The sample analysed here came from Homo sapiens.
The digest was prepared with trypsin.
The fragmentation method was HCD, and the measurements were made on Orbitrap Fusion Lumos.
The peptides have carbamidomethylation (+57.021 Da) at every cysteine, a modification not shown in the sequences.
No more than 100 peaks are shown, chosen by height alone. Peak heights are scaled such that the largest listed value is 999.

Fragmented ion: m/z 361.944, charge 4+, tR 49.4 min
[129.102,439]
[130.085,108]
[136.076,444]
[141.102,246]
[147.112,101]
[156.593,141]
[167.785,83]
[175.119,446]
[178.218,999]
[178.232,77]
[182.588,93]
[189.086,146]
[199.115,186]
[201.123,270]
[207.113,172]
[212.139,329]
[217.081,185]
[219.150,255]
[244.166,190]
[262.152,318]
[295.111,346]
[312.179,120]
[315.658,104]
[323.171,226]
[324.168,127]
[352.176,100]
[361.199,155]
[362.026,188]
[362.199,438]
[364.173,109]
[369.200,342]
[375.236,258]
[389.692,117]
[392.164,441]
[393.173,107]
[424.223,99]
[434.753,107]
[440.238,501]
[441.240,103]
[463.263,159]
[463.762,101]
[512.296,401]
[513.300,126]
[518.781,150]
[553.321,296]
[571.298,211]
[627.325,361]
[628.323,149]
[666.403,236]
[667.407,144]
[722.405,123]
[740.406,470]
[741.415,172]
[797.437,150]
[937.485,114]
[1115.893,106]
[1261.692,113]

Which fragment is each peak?
175.119 y1; 262.152 y2; 375.236 y3; 512.296 y4; 627.325 y5; 740.406 y6; 424.223 b10³⁺; 722.405 y6-H2O; 219.150 a2; 513.300 y4+i; 628.323 y5+i; 741.415 y6+i

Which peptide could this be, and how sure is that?
VFSEK[GG]LDHLSR (confidence 0.99)

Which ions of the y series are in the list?
y1, y2, y3, y4, y5 and y6.

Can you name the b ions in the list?
b10.

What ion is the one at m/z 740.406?
The ion y6 accounts for m/z 740.406: the last 6 residues (LDHLSR), charge 1+.